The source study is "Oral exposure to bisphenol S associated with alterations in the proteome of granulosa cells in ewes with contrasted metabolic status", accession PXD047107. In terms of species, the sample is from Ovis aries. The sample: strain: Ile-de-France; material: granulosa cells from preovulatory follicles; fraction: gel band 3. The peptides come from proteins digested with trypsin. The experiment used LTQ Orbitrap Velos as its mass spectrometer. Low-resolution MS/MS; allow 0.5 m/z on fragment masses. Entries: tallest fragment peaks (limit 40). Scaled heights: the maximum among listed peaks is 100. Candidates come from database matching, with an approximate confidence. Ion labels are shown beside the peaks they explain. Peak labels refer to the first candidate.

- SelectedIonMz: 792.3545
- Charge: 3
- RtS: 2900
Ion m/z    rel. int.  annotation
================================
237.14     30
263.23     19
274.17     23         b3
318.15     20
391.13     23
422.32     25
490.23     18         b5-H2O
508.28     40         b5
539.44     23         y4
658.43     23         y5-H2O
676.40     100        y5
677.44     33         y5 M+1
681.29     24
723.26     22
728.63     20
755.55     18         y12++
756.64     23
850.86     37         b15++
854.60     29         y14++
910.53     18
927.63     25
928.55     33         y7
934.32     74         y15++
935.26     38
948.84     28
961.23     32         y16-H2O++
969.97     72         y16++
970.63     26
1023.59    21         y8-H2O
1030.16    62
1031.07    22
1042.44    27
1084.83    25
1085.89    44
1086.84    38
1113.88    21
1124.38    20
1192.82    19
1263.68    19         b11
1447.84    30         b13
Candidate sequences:
1. GDTYAC[Carbamidomethyl]VVMHEALHN[Deamidated]HYTQK (0.85)
Molecular formula: C102H151N29O33S2 | Precursor error: -2.3 ppm | Bond coverage: 9 of 19 | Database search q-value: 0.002 | Order taken from the database: G1-T3, M9-E11, A12-L13, H14-N15, Y17-K20